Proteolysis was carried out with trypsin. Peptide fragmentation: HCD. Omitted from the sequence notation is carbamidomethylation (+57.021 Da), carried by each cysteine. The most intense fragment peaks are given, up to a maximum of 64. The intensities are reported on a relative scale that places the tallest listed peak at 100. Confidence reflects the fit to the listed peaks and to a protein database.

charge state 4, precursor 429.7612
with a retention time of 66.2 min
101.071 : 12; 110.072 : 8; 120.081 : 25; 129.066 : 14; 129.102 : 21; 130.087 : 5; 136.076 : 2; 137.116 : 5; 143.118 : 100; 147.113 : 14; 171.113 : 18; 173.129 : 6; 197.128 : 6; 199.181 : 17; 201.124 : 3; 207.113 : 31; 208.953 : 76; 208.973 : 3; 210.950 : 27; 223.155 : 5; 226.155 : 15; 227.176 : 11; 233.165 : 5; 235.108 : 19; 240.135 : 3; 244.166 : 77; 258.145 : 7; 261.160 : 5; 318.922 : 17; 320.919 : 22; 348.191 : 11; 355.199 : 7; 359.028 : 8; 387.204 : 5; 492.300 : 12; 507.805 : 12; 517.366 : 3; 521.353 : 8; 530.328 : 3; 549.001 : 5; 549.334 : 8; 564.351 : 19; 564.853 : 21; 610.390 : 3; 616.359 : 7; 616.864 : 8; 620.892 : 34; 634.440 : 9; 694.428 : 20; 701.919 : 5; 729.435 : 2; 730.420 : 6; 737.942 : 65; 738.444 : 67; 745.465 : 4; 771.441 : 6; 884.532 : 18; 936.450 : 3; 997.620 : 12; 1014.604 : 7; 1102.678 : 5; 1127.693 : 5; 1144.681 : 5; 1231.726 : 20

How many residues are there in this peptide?
15 residues in total.

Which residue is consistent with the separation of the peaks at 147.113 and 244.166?
The separation is 97.053, consistent with proline (P) at residue mass 97.053.

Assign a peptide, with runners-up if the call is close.
  AGISFIIKRPFLEPK 0.99

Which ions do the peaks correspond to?
  147.113 y1
  244.166 y2
  730.420 y6
  1014.604 y8
  507.805 y8++
  1127.693 y9
  564.351 y9++
  620.892 y10++
  694.428 y11++
  737.942 y12++
  492.300 y12+++
  549.001 y14+++
  129.066 b2
  129.102 y1-H2O
  130.087 y1-NH3
  226.155 y2-H2O
  355.199 y3-H2O
  729.435 y12-NH3++
  101.071 a2
  240.135 internal GIS-H2O
  258.145 internal GIS
  348.191 internal ISF
  120.081 immonium F
  549.334 y14+++ isotope
  564.853 y9++ isotope
  738.444 y12++ isotope

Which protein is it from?
General transcription factor II-I (GTF2I, P78347), residues 178 to 192.